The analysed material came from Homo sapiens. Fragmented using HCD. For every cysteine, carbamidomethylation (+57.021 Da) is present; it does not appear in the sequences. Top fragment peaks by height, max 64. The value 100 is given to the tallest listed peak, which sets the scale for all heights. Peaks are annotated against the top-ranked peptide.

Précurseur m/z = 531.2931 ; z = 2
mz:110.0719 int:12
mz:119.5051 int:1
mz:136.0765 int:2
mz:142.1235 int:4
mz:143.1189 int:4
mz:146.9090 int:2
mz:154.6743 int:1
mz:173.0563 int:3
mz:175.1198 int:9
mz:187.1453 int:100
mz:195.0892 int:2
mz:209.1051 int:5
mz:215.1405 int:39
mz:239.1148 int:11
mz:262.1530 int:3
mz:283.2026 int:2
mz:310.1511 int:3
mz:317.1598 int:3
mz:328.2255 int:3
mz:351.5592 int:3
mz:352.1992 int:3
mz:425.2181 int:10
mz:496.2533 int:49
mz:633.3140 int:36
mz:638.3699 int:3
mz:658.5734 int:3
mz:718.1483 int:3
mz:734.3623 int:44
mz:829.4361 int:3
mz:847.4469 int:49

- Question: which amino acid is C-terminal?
  Arginine, R.

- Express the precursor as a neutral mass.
  Neutral mass: 1060.572 Da; formula: (m/z − 1.00728) × 2.

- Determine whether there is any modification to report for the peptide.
  No reportable modification.

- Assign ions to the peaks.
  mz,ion
175.1198,y1+
262.1530,y2+
425.2181,y3+
496.2533,y4+
633.3140,y5+
317.1598,y5++
734.3623,y6+
847.4469,y7+
215.1405,b2+
328.2255,b3+
829.4361,y7-H2O+
187.1453,a2+
209.1051,HA internal
239.1148,TH internal
310.1511,THA internal
352.1992,LTH internal
110.0719,immonium H
136.0765,immonium Y

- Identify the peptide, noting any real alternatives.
  1) TILTHAYSR [very high]